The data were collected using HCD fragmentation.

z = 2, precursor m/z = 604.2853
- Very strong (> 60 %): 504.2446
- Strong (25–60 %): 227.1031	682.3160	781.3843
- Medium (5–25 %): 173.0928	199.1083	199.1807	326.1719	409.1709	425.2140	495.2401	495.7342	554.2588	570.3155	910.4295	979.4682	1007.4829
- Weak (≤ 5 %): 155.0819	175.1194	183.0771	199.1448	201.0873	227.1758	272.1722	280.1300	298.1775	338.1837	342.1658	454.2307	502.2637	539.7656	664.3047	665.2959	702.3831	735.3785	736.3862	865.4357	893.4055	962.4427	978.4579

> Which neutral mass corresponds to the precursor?
A neutral mass of 1206.556 Da follows from (m/z − 1.00728) × 2.

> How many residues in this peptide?
10 amino acid residues.

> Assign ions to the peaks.
y1 +R (175.12), y2 +Y (338.18), y3 +S (425.21), y4 +E (554.26), y5 +Q (682.32), y6 +V (781.38), y7 +E (910.43), y8 +P (1007.48), y8²⁺ (504.24), y9²⁺ +A (539.77), b2 +EA (201.09), y5-H2O (664.30), y5-NH3 (665.30), y7-NH3 (893.41), y8-H2O²⁺ (495.24), y8-NH3²⁺ (495.73), b2-H2O (183.08), b3-H2O (280.13), b4-H2O (409.17), a2 (173.09), internal PE-CO (199.11), internal PE (227.10), internal PEV (326.17), internal PEVQ (454.23)

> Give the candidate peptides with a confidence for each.
- EAPEVQESYR, 0.99